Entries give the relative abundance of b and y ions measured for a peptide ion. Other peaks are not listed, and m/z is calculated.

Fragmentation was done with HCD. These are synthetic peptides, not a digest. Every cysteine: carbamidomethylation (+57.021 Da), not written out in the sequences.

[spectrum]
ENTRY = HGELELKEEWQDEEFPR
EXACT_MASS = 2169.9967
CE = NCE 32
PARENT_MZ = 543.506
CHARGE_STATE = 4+
136.589:2.1 [y2 2+]
175.119:24.9 [y1]
195.088:15.8 [b2]
210.124:3.8 [y3 2+]
272.172:64.7 [y2]
324.130:17.7 [b3]
417.872:6.1 [b10 3+]
419.240:78.6 [y3]
437.214:33.0 [b4]
468.743:9.2 [b8 2+]
533.264:51.5 [b9 2+]
548.283:100.0 [y4]
566.257:50.6 [b5]
626.304:29.5 [b10 2+]
677.325:56.8 [y5]
679.341:57.8 [b6]
690.333:9.3 [b11 2+]
747.847:25.0 [b12 2+]
792.352:99.3 [y6]
807.436:9.1 [b7]
812.368:1.4 [b13 2+]
936.479:4.8 [b8]
1065.521:6.9 [b9]

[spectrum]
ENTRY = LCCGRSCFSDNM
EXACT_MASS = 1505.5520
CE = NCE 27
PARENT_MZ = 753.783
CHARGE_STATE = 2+
264.101:28.2 [y2]
274.122:66.7 [b2]
613.229:25.9 [y5]
622.236:61.4 [b10 2+]
679.258:100.0 [b11 2+]
894.338:26.3 [b7]
1041.406:97.2 [b8]
1073.414:22.8 [y9]
1128.438:21.6 [b9]
1233.445:82.3 [y10]
1243.465:68.6 [b10]
1393.475:16.9 [y11]

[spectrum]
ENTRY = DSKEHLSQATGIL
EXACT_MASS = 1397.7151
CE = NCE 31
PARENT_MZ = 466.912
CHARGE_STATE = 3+
132.102:100.0 [y1]
166.084:0.5 [b3 2+]
203.066:6.7 [b2]
245.186:4.3 [y2]
299.135:0.6 [b5 2+]
355.677:0.9 [b6 2+]
399.193:2.3 [b7 2+]
460.204:3.2 [b4]
463.222:12.5 [b8 2+]
498.741:10.6 [b9 2+]
549.265:4.9 [b10 2+]
577.775:36.0 [b11 2+]
597.263:5.8 [b5]
634.318:2.1 [b12 2+]
710.347:9.3 [b6]
797.379:4.7 [b7]
925.437:5.6 [b8]
996.474:4.1 [b9]
1097.522:1.3 [b10]
1154.544:21.0 [b11]